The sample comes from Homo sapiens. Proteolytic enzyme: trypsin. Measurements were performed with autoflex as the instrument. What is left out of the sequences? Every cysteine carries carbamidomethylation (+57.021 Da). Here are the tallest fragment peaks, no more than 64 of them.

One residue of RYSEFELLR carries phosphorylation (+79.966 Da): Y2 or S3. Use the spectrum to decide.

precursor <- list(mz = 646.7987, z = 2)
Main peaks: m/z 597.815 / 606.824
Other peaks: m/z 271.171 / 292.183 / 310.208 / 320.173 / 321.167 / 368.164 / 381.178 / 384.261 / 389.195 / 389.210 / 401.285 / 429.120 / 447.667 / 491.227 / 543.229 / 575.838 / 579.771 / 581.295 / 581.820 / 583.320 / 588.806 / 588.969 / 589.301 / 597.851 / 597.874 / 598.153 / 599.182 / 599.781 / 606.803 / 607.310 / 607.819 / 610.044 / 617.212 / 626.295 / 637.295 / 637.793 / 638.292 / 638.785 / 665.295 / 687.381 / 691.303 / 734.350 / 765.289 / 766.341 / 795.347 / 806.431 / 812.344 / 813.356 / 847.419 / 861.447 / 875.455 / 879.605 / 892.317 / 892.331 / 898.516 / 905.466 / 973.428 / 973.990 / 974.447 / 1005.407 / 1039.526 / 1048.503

A modification at S3 accounts for b2 at 320.173 and y7 at 973.428, whereas one at Y2 does not. S3 bears the modification, and the peptide is RYS(+79.97)EFELLR.

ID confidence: 99%
Annotated peaks:
271.171	y2-NH3
320.173	b2
384.261	y3-NH3
389.195	b3-H3PO4
401.285	y3
597.815	prec-H3PO4^2
599.182	b4-NH3
637.793	prec-H2O^2
638.292	prec-NH3^2
665.295	b5-H3PO4
806.431	y6
875.455	y7-H3PO4
892.317	b6
973.428	y7
1005.407	b7